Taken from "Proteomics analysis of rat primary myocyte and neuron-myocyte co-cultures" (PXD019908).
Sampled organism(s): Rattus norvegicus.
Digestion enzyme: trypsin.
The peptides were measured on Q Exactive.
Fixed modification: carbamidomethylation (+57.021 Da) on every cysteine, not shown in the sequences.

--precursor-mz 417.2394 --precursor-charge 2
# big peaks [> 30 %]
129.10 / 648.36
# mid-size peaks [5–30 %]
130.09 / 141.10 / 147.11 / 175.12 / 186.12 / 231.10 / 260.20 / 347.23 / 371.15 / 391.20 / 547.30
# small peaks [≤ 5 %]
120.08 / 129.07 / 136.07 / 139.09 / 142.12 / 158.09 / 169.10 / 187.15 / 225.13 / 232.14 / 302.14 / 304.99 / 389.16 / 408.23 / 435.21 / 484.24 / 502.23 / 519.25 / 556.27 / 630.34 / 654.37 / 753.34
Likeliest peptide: GKTEASIK
Confidence in the match: 99%
Monoisotopic mass: 832.4654 Da | Intensity explained: 71% | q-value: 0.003 | Stretches of unproven order: G1-K2, E4-A5
Annotated peaks:
  129.10 y1-H2O
  130.09 y1-NH3
  147.11 y1
  169.10 b2-NH3
  186.12 b2
  260.20 y2
  302.14 int TEA
  347.23 y3
  408.23 precursor-H2O^2
  547.30 y5
  556.27 b6-H2O
  630.34 y6-H2O
  648.36 y6